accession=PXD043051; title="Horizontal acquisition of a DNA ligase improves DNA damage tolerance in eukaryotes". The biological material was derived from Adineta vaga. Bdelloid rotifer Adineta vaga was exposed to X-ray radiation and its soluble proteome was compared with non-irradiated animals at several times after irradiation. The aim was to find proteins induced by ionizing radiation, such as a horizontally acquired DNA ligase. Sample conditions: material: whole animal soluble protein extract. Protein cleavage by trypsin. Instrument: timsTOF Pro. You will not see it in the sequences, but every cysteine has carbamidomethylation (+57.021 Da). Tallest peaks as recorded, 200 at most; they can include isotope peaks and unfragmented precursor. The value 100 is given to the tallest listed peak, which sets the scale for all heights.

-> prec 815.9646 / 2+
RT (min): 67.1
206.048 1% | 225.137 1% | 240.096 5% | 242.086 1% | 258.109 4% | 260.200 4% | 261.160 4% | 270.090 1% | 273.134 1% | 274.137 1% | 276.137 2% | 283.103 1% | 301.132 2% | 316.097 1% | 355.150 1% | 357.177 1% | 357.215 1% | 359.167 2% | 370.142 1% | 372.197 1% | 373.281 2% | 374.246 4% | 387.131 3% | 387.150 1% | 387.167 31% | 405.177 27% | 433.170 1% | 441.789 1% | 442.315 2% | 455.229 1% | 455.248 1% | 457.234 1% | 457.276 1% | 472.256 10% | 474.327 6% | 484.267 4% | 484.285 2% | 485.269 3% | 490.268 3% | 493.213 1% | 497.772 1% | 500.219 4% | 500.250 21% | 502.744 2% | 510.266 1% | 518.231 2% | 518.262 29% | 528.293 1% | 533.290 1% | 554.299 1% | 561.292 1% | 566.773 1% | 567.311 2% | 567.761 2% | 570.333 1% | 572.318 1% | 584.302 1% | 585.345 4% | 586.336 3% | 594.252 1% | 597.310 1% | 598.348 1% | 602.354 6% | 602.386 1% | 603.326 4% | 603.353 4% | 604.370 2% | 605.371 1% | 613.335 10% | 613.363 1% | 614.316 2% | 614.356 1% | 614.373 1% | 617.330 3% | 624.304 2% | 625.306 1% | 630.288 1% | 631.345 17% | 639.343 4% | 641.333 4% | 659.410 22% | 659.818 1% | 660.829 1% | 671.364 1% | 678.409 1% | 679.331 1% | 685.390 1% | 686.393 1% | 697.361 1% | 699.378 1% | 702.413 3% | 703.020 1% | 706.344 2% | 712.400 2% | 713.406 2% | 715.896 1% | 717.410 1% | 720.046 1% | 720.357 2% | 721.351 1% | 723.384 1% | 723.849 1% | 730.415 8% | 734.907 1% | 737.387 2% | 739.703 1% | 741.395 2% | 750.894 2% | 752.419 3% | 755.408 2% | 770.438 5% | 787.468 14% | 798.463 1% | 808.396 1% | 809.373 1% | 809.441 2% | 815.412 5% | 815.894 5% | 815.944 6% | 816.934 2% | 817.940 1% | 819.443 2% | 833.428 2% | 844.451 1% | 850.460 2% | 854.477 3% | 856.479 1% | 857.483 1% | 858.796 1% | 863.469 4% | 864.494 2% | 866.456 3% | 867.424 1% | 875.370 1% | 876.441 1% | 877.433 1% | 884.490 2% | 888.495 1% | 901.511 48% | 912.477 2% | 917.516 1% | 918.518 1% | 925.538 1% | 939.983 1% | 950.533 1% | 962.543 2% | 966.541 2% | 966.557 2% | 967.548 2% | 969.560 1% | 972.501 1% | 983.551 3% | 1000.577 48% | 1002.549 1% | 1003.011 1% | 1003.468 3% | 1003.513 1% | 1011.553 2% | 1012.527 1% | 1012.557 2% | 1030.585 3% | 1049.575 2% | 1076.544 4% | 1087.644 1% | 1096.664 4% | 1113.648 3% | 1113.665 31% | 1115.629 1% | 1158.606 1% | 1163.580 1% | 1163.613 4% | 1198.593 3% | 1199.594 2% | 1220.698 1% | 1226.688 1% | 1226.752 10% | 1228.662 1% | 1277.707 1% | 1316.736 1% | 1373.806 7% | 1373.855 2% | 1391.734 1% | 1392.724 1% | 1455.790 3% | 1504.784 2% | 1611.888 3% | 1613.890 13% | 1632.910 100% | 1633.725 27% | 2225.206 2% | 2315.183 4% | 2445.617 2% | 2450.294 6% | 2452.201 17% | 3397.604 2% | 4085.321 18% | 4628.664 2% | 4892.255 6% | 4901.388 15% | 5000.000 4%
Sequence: EQFLIVNQGQTILK (near certain)
PTMs: none
Bonds covered: 11 of 13
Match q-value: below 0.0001
Peak identities: 240.096 is b(2)-H2O, 258.109 is b(2), 260.200 is y(2), 261.160 is internal FL, 276.137 is internal QF, 373.281 is y(3), 374.246 is internal FLI, 387.167 is b(3)-H2O, 405.177 is b(3), 474.327 is y(4), 490.268 is a(4), 500.250 is b(4)-H2O, 518.262 is b(4), 602.386 is y(5), 603.353 is a(5), 613.335 is b(5)-H2O, 614.316 is b(5)-NH3, 631.345 is b(5), 659.410 is y(6), 678.409 is y(12)-H2O++, 712.400 is b(6)-H2O, 730.415 is b(6), 770.438 is y(7)-NH3, 787.468 is y(7), 844.451 is b(7), 884.490 is y(8)-NH3, 901.511 is y(8), 983.551 is y(9)-NH3, 1000.577 is y(9), 1113.665 is y(10), 1226.752 is y(11), 1373.806 is y(12)